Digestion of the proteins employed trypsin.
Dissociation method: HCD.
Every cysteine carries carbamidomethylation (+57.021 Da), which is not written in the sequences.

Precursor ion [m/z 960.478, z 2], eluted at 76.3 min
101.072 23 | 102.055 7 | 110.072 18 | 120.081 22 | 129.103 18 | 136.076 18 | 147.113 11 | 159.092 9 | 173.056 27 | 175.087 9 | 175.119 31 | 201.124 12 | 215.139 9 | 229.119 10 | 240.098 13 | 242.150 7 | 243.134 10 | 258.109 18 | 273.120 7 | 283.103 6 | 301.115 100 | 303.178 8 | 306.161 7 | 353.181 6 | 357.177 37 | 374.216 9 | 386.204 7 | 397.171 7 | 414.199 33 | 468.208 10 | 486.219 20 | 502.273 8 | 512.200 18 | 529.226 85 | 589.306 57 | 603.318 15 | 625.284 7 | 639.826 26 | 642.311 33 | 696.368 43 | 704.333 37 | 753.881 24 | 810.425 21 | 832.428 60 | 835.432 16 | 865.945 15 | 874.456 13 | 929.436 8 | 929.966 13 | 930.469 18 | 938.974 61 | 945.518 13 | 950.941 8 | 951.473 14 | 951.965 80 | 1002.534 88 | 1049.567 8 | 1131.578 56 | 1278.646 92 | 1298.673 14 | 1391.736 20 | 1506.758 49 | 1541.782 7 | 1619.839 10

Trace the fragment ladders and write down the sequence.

Precursor m/z 960.478, charge 2+, neutral mass 1918.941 Da.

Reading from the C-terminal end, the y series starts at water plus a proton (19.018):
y1 175.119: +156.101 = R
y2 303.178: +128.059 = Q
y3 374.216: +71.038 = A
y4 502.273: +128.057 = Q
y5 589.306: +87.033 = S
y6 704.333: +115.027 = D
y7 832.428: +128.095 = K
y8 945.518: +113.090 = L/I
y9 1002.534: +57.016 = G
y10 1131.578: +129.044 = E
y11 1278.646: +147.068 = F
y12 1391.736: +113.090 = L/I
y13 1506.758: +115.022 = D
y14 1619.839: +113.081 = L/I
Remaining mass between the last y ion and MH+: 300.11 = a gap that fits H + Y, or N + W (order open)

b series (read from the N-terminus; start 1.007, a proton):
b? 173.056: +172.049 = a gap that fits D + G (order open)
b? 301.115: +128.059 = Q
b? 414.199: +113.084 = L/I
b? 529.226: +115.027 = D
b? 642.311: +113.085 = L/I

So far the sequence reads (172.049 Da)QLDLFEGLKDSQAQR, with masses in place of the unread parts. I and L are not distinguished.

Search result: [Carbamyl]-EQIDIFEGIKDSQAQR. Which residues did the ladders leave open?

The gap of 172.049 is [Carbamyl]-E, calculated 172.048.
Its calculated mass is 1918.938 Da, and the precursor gives 1918.941.

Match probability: 0.99
Marked peaks: 101.072 -> immonium Q, 102.055 -> immonium E, 120.081 -> immonium F, 173.056 -> b1, 175.119 -> y1, 201.124 -> internal ID-CO, 229.119 -> internal ID, 242.150 -> internal QI, 273.120 -> a2, 283.103 -> b2-H2O, 301.115 -> b2, 303.178 -> y2, 357.177 -> internal QID, 374.216 -> y3, 386.204 -> a3, 397.171 -> b3-NH3, 414.199 -> b3, 502.273 -> y4, 512.200 -> b4-NH3, 529.226 -> b4, 589.306 -> y5, 625.284 -> b5-NH3, 639.826 -> y11++, 642.311 -> b5, 696.368 -> y12++, 704.333 -> y6, 753.881 -> y13++, 810.425 -> y14++, 832.428 -> y7, 865.945 -> y15-NH3++, 874.456 -> y15++, 945.518 -> y8, 951.473 -> precursor-H2O++, 951.965 -> precursor-NH3++, 1002.534 -> y9, 1131.578 -> y10, 1278.646 -> y11, 1391.736 -> y12, 1506.758 -> y13, 1619.839 -> y14